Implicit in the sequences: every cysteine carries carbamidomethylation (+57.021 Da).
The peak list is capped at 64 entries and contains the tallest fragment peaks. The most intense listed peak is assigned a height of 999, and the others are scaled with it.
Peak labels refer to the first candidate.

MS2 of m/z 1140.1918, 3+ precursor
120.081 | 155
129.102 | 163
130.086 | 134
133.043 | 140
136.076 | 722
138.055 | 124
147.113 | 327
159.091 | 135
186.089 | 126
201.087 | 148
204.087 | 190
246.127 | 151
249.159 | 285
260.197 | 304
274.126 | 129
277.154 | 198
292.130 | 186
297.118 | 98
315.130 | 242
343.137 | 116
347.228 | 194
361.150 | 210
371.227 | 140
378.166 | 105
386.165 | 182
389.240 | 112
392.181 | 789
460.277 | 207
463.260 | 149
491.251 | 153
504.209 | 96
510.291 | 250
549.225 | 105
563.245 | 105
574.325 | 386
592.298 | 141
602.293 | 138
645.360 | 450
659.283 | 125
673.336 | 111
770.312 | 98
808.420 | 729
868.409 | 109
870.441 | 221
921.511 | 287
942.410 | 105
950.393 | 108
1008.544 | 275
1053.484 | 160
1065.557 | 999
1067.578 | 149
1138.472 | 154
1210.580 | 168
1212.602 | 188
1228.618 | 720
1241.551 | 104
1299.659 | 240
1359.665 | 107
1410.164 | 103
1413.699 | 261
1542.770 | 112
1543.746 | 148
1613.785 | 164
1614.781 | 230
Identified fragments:
- 147.113: y1
- 260.197: y2
- 389.240: y3
- 460.277: y4
- 574.325: y5
- 645.360: y6
- 808.420: y7
- 921.511: y8
- 1008.544: y9
- 1065.557: y10
- 1228.618: y11
- 1299.659: y12
- 1413.699: y13
- 1613.785: y15
- 277.154: b2
- 392.181: b3
- 491.251: b4
- 592.298: b5
- 868.409: b7
- 1053.484: b9
- 1241.551: b11
- 129.102: y1-H2O
- 130.086: y1-NH3
- 371.227: y3-H2O
- 249.159: a2
- 186.089: internal NA
- 201.087: internal AE
- 292.130: internal YQ
- 297.118: internal ENA-H2O
- 315.130: internal ENA
- 378.166: internal YDV
- 386.165: internal AENA
- 120.081: immonium F
- 133.043: immonium C(cam)
- 136.076: immonium Y
- 1614.781: y15 iso1
Assignment: LYDVTFENAGMYQCIAENAYGSIYANAELK, probability 99%
Mods: only the fixed ones
Formula: C152H224N36O50S2
Cleavages seen: 21 of 29
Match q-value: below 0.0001
Protein: Contactin-1 (Cntn1, P12960)
Protein positions: 378-407
Taxon: Mus musculus

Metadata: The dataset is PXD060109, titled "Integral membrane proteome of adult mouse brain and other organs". Taxon: Mus musculus. Experimental condition: genotype: wild type; material: forebrain; extract: integral membrane fraction (carbonate-extracted); time: adult. Protein cleavage by trypsin.